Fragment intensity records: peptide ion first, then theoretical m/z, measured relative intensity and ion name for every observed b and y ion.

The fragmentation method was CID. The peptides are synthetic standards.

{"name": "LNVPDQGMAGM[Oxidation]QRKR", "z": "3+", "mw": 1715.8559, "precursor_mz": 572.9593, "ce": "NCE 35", "mz_array": [175.1190, 228.1343, 230.1611, 294.1904, 303.2139, 327.2027, 396.2189, 424.2554, 431.7374, 459.3150, 525.7684, 539.2824, 587.3736, 589.7977, 647.3112, 667.3409, 707.8319, 724.3624, 734.4090, 745.3718, 771.8794, 791.4305, 802.3932, 855.4029, 862.4676, 926.4400, 983.4615, 1050.5295, 1130.4969], "intensity_array": [2, 96, 1, 1, 1, 55, 2, 1, 4, 1, 12, 7, 1, 27, 27, 1, 1, 1, 1, 100, 3, 1, 39, 1, 1, 1, 1, 1, 1], "ann": ["y1", "b2", "y3++", "y4++", "y2", "b3", "y6++", "b4", "y7++", "y3", "y9++", "b5", "y4", "y10++", "y11++", "b6", "b13++", "b7", "y5", "y13++", "b14++", "y6", "y14++", "b8", "y7", "b9", "b10", "y9", "b11"]}

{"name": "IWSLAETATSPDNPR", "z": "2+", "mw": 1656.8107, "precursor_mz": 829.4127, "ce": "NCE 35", "mz_array": [272.1717, 300.1707, 386.2146, 387.2027, 393.6907, 429.2092, 500.2867, 501.2416, 544.2543, 571.3239, 598.2944, 636.3149, 679.8309, 685.3264, 700.3665, 772.8706, 786.3741, 801.4141, 857.4112, 872.4512, 958.4589, 973.4989, 1060.5310, 1087.5015, 1157.5837, 1158.5386, 1271.6227, 1272.6107, 1358.6547, 1386.6536, 1483.7063], "intensity_array": [8, 3, 7, 4, 1, 1, 1, 2, 1, 5, 100, 1, 2, 55, 8, 2, 49, 8, 21, 16, 18, 14, 20, 14, 1, 10, 3, 5, 7, 10, 1], "ann": ["y2", "b2", "y3", "b3", "y7++", "y8++", "b4", "y4", "y10++", "b5", "y5", "y12++", "y13++", "y6", "b6", "y14++", "y7", "b7", "y8", "b8", "y9", "b9", "b10", "y10", "b11", "y11", "y12", "b12", "y13", "b13", "b14"]}

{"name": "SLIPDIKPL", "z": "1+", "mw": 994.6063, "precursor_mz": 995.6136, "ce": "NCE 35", "mz_array": [314.2074, 357.2496, 411.2602, 470.3337, 526.2871, 585.3607, 639.3712, 682.4134, 767.4662, 795.4974, 864.5189, 908.5815], "intensity_array": [4, 22, 4, 22, 39, 3, 100, 94, 12, 12, 24, 1], "ann": ["b3", "y3", "b4", "y4", "b5", "y5", "b6", "y6", "b7", "y7", "b8", "y8"]}